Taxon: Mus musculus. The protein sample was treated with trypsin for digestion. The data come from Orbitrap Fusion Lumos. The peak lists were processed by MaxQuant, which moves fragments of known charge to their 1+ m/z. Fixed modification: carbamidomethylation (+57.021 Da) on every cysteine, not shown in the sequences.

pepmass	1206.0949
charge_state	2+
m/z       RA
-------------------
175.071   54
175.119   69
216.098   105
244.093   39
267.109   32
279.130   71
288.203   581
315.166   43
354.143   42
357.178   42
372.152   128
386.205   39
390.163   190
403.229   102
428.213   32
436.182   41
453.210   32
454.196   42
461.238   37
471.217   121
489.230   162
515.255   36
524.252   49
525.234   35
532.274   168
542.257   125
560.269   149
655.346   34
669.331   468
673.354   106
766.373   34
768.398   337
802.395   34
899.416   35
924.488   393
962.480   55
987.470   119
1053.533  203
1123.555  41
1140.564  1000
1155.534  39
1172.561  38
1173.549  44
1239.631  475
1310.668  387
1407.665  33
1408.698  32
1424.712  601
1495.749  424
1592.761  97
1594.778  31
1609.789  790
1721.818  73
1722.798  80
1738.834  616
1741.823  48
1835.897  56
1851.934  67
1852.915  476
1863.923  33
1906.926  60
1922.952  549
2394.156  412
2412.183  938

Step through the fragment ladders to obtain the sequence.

Precursor neutral mass is 2410.175 Da (m/z 1206.0949, charge state 2+).

Beginning at water plus a proton (19.018), read the y ions from the C-terminus:
y1 175.119: +156.101 = R
y2 288.203: +113.084 = L/I
y3 403.229: +115.026 = D
y4 532.274: +129.045 = E
y5 669.331: +137.057 = H
y6 768.398: +99.067 = V
y? 924.488: +156.090 = a gap, perhaps R, or G + V
y? 1053.533: +129.045 = E
y? 1140.564: +87.031 = S
y? 1239.631: +99.067 = V
y? 1310.668: +71.037 = A
y? 1424.712: +114.044 = N
y? 1495.749: +71.037 = A
y? 1609.789: +114.040 = N
y? 1738.834: +129.045 = E
y? 1851.934: +113.100 = L/I
y? 1922.952: +71.018 = A
Taking the last y ion from MH+ leaves 488.23 = a gap of unknown composition

The b ladder begins at 1.007 (a proton) and is read from the N-terminus:
b2 175.071: +174.064 = possibly S + S
b4 390.163: +215.092 = a gap, perhaps N + T, or Q + S
b5 489.230: +99.067 = V
b6 560.269: +71.039 = A
b7 673.354: +113.085 = L/I
b8 802.395: +129.041 = E
b10 987.470: +185.075 = a gap, perhaps A + N, or G + Q
b12 1172.561: +185.091 = a gap, perhaps A + N, or G + Q

From these steps alone: (174.064 Da)(215.092 Da)VALENANAVSE(156.090 Da)VHEDLR. Read L as L or I.

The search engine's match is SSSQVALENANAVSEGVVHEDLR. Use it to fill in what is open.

174.064: SS, 174.064 by calculation
215.092: SQ, 215.091 by calculation
156.090: GV, 156.090 by calculation
Whole peptide: calculated 2410.172 Da, measured 2410.175.

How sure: 99%
Identified fragments:
mz,ion
175.071,b2+
175.119,y1+
216.098,int SQ
244.093,b3-H2O+
267.109,int HE
288.203,y2+
315.166,int SQV
357.178,int LEN
372.152,b4-H2O+
386.205,y3-NH3+
390.163,b4+
403.229,y3+
428.213,int ALEN
461.238,a5+
471.217,b5-H2O+
489.230,b5+
532.274,y4+
542.257,b6-H2O+
560.269,b6+
655.346,b7-H2O+
669.331,y5+
673.354,b7+
768.398,y6+
802.395,b8+
899.416,b9-NH3+
924.488,y8+
987.470,b10+
1053.533,y9+
1140.564,y10+
1155.534,b12-NH3+
1172.561,b12+
1239.631,y11+
1310.668,y12+
1424.712,y13+
1495.749,y14+
1592.761,y15-NH3+
1609.789,y15+
1721.818,y16-NH3+
1738.834,y16+
1851.934,y17+
1922.952,y18+